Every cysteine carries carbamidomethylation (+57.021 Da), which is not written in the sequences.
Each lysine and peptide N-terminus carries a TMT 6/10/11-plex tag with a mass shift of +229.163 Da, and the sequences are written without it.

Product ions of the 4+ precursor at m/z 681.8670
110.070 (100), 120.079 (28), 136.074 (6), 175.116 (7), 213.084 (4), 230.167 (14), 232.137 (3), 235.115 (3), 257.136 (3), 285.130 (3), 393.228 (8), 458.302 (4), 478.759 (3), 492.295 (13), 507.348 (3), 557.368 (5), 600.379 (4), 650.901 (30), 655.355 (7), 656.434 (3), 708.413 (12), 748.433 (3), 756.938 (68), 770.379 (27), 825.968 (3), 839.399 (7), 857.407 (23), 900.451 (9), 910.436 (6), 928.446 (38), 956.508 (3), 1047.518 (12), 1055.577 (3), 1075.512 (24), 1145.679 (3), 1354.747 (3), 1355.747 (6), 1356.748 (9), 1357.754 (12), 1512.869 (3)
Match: YVYDSAFHPDTGEKVVLIGR (very high)
Modifications: only the fixed ones | Monoisotopic mass: 2723.4688 Da | Intensity explained: 91% | Bonds covered: 17 of 19 | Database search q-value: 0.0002 | Protein match: Sideroflexin-3 (Sfxn3, Q91V61) | Species: Mus musculus | Measured neutral mass: 2723.439 Da
Peaks accounted for:
110.070 100 Imm-H
120.079 28 Imm-F
136.074 6 Imm-Y
175.116 7 y1
213.084 4 int(PD)
230.167 14 tag ion
232.137 3 y2
235.115 3 int(HP)
257.136 3 int(FH-CO)
285.130 3 int(FH)
393.228 8 b1
458.302 4 y4
478.759 3 none
492.295 13 b2
507.348 3 y7^2
557.368 5 y5
600.379 4 y9^2
650.901 30 y10^2
655.355 7 b3
656.434 3 y6
708.413 12 y11^2
748.433 3 y12-NH3^2
756.938 68 y12^2
770.379 27 b4
825.968 3 none
839.399 7 b5-H2O
857.407 23 b5
900.451 9 a6
910.436 6 b6-H2O
928.446 38 b6
956.508 3 none
1047.518 12 a7
1055.577 3 none
1075.512 24 b7
1145.679 3 none
1354.747 3 none
1355.747 6 none
1356.748 9 none
1357.754 12 none
1512.869 3 y12

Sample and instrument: organism=Mus musculus. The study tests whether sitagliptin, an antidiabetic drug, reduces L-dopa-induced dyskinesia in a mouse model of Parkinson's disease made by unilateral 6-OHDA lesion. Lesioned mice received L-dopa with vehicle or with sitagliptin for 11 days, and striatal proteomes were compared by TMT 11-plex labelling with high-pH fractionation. Proteins were proteolysed with trypsin. Instrument: Orbitrap Exploris 240; fragmentation: HCD.